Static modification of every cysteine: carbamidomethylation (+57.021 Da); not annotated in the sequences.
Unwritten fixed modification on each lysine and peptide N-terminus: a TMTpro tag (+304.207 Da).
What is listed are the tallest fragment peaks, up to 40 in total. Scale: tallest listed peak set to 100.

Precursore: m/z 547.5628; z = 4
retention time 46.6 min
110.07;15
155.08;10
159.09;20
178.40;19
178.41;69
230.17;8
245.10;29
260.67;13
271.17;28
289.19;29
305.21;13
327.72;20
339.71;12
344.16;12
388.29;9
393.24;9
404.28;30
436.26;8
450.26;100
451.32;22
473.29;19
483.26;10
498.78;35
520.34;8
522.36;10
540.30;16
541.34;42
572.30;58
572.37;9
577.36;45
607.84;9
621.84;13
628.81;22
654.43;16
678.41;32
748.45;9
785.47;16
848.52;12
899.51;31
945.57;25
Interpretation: VHLMNPM(ox)VPGLTGS(-h2o)K (confidence 90%)
Elemental formula: C85[13C]14H165N21[15N]4O25S2; Precursor error: +0.9 ppm; Matched intensity: 76%; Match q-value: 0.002; Organism: Homo sapiens
Peak annotations: 110.07: immonium H, 155.08: PG internal, 245.10: PM(ox) internal, 260.67: y2²⁺, 271.17: b2²⁺, 289.19: y3²⁺, 305.21: tag ion, 327.72: b3²⁺, 339.71: y4²⁺, 344.16: PM(ox)V internal, 393.24: b4²⁺, 404.28: b1, 450.26: b5²⁺, 451.32: y1, 473.29: y7²⁺, 498.78: b6²⁺, 520.34: y2, 541.34: b2, 572.30: b7²⁺, 577.36: y3, 621.84: b8²⁺, 654.43: b3, 678.41: y4, 785.47: b4, 848.52: y6, 899.51: b5, 945.57: y7

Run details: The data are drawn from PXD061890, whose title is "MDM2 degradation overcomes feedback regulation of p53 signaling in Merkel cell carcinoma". The origin of the sample is Homo sapiens. Proteins were cut into peptides with trypsin. Spectra from Orbitrap Fusion Lumos, fragmentation method HCD.